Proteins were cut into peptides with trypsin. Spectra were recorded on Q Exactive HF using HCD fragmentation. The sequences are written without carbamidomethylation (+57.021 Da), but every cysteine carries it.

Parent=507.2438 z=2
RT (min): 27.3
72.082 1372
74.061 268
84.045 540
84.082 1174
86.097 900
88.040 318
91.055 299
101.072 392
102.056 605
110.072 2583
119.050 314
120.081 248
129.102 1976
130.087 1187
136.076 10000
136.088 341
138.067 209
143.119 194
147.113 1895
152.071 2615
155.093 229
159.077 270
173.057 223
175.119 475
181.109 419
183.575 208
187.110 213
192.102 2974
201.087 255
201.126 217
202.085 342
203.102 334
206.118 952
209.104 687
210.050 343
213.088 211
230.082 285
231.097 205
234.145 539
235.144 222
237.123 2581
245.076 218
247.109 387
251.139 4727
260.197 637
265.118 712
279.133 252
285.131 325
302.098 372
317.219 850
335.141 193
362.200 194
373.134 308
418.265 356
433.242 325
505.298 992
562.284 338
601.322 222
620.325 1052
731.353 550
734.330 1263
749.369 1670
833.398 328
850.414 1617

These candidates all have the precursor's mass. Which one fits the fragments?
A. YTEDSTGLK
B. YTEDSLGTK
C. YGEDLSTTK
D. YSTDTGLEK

Option: A; peptide: YTEDSTGLK. Matching b and y ions: 9 for A, 7 for B, 2 for C and 2 for D.

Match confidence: 99%
Interpreted peaks: 147.113 (y1) | 260.197 (y2) | 317.219 (y3) | 418.265 (y4) | 505.298 (y5) | 620.325 (y6) | 749.369 (y7) | 850.414 (y8) | 265.118 (b2) | 129.102 (y1-H2O) | 130.087 (y1-NH3) | 201.126 (y4-NH3²⁺) | 731.353 (y7-H2O) | 247.109 (b2-H2O) | 237.123 (a2) | 159.077 (internal TG) | 203.102 (internal TE-CO) | 213.088 (internal TE-H2O) | 231.097 (internal TE) | 245.076 (internal ED) | 74.061 (immonium T) | 84.045 (immonium E-H2O) | 84.082 (immonium K-NH3) | 86.097 (immonium L/I) | 88.040 (immonium D) | 102.056 (immonium E) | 136.076 (immonium Y)